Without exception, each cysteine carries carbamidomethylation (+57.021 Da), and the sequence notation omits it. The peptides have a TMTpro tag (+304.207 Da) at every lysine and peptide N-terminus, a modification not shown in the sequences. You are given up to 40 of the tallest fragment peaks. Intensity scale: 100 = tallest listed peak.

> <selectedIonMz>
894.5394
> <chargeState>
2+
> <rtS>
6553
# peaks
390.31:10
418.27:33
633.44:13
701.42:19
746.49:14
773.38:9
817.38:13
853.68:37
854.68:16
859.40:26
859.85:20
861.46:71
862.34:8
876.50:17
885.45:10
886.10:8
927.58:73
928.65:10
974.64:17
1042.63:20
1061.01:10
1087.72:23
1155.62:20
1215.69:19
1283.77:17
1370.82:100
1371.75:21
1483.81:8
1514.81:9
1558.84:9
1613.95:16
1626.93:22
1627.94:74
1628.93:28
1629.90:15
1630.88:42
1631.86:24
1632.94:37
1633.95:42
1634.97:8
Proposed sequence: ISQLDLIQWLVR - very strong, 99%
Modified residues: only the fixed ones; Theoretical neutral mass: 1787.0630 Da; Matched intensity: 53%; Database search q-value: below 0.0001; Protein: Amidase (KY5_0557, A0A291Q255); Precursor neutral mass: 1787.064 Da
What each peak is:
a1	390.31
b1	418.27
b3	633.44
y5	701.42
b4	746.49
b5	861.46
b5 iso1	862.34
p-H2O++	885.45
y7	927.58
y7 iso1	928.65
b6	974.64
y8	1042.63
b7	1087.72
y9	1155.62
b8	1215.69
y10	1283.77
y11	1370.82
y11 iso1	1371.75
b10	1514.81
b11	1613.95

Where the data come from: The sample comes from Streptomyces formicae. Sample conditions: material: whole-cell biomass; medium: SFM agar; time: 5 days growth. The peptides come from proteins digested with trypsin. Peptides were fragmented with CID and the spectra were recorded on Orbitrap Eclipse. Fragment masses are of low resolution, good to about 0.5 m/z.